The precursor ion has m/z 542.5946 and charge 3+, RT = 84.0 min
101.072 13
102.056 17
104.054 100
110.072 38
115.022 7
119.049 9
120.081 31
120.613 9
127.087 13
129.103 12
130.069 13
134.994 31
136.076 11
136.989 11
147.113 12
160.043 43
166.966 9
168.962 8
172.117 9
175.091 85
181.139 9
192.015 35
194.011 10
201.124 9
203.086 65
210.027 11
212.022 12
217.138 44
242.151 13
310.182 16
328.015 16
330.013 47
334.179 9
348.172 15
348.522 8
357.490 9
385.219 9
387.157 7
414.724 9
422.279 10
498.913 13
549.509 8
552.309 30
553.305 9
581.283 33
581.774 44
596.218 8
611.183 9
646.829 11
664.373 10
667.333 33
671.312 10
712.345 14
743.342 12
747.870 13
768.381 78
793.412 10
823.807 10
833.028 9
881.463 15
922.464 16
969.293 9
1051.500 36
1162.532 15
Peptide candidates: {"MAMIQEEEQNFKK": "99%"}
Mods: none | Precursor error: +1.9 ppm | Protein: Probable E3 ubiquitin-protein ligase TRIML2 (TRIML2, Q8N7C3) | Position in protein: 91-103
Peak annotations: {"imm(Q)": 101.072, "imm(E)": 102.056, "imm(M)": 104.054, "imm(F)": 120.081, "y(1)-H2O": 129.103, "y(1)": 147.113, "a(2)": 175.091, "b(2)": 203.086, "y(3)": 422.279, "y(12)(3+)": 498.913, "y(9)-H2O(2+)": 581.283, "y(9)-NH3(2+)": 581.774, "y(10)(2+)": 646.829, "y(5)": 664.373, "y(11)(2+)": 712.345, "y(12)(2+)": 747.870, "y(6)": 793.412, "y(7)": 922.464, "y(8)": 1051.500, "y(9)-NH3": 1162.532}

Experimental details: The sample under study is from Homo sapiens. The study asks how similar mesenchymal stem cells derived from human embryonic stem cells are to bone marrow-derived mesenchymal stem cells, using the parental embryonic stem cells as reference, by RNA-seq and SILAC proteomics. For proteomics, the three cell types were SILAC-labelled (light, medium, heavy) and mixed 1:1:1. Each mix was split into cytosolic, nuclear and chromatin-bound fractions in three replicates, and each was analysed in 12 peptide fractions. Conditions of this sample: material: cultured cells; method: SILAC triplex (light, medium, heavy), Q Exactive HCD DDA; mixed cell types: embryonic stem cells, embryonic stem cell-derived MSC, bone marrow-derived MSC; extract: cytosolic protein fraction; fraction: 3. The protein sample was treated with trypsin for digestion. How were the ions fragmented? By HCD.